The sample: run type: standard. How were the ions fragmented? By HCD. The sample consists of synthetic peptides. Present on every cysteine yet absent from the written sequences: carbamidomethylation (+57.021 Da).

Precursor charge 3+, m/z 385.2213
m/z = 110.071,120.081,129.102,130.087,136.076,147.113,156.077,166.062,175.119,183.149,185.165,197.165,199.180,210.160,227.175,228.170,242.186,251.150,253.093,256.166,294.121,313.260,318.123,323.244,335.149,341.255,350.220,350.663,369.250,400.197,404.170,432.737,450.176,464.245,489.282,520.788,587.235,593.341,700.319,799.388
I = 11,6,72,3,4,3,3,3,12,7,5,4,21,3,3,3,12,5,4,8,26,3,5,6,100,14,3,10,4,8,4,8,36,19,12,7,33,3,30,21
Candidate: ILKVIHDCR
Est. probability: 0.99
Runners-up: -
PTMs: only the fixed ones; Molecular formula: C50H88N16O13S; Theoretical neutral mass: 1152.6437 Da
Peak assignments: imm. H (110.071); y1 (175.119); a2 (199.180); b2 (227.175); int(KV) (228.170); int(LK) (242.186); int(IH) (251.150); int(HD) (253.093); y4++ (294.121); y2-NH3 (318.123); y2 (335.149); int(LKV) (341.255); int(VIH) (350.220); y5++ (350.663); y6++ (400.197); y3 (450.176); y7++ (464.245); y8++ (520.788); y4 (587.235); y5 (700.319); y6 (799.388)